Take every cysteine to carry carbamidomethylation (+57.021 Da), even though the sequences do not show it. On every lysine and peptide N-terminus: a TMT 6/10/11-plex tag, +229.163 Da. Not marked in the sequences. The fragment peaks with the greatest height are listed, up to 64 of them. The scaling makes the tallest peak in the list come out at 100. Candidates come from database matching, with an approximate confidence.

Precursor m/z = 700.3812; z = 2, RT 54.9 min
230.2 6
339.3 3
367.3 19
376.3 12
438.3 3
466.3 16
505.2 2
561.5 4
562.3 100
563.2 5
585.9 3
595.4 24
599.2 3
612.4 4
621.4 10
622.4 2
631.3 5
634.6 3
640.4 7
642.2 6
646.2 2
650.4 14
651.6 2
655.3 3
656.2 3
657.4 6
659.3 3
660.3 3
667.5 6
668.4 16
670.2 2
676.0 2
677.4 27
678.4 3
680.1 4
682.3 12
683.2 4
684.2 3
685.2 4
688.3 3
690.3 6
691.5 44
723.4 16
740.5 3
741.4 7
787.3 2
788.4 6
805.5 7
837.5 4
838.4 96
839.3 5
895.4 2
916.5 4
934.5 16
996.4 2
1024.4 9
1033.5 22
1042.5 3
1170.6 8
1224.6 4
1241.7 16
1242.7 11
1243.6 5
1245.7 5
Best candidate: HVEQN[Deamidated]GEK (secure)
PTMs: deamidation on N5
Precursor error: -2.2 ppm
Organism: Rattus norvegicus
Measured neutral mass: 1398.748 Da
Stretches of unproven order: none
Ions assigned: 367.3 b1+, 376.3 y1+, 438.3 a2+, 466.3 b2+, 505.2 y2+, 562.3 y3+, 563.2 y3+ M+1, 595.4 b3+, 659.3 y4-H2O+, 660.3 y4-NH3+, 677.4 y4+, 678.4 y4+ M+1, 691.5 prec-H2O++, 723.4 b4+, 787.3 y5-H2O+, 788.4 y5-NH3+, 805.5 y5+, 838.4 b5+, 839.3 b5+ M+1, 895.4 b6+, 916.5 y6-H2O+, 934.5 y6+, 1024.4 b7+, 1033.5 y7+

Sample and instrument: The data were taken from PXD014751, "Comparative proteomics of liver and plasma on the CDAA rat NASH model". Biological source: Rattus norvegicus. Conditions of this sample: strain: Han Wistar (RjHan:WI); time: 12 weeks on diet; diet: CDAA and CSAA animals mixed in one TMT plex. The proteins had been digested by trypsin. Fragmentation was carried out by CID, with Orbitrap Fusion Lumos as the instrument. Fragment masses are of low resolution, good to about 0.5 m/z.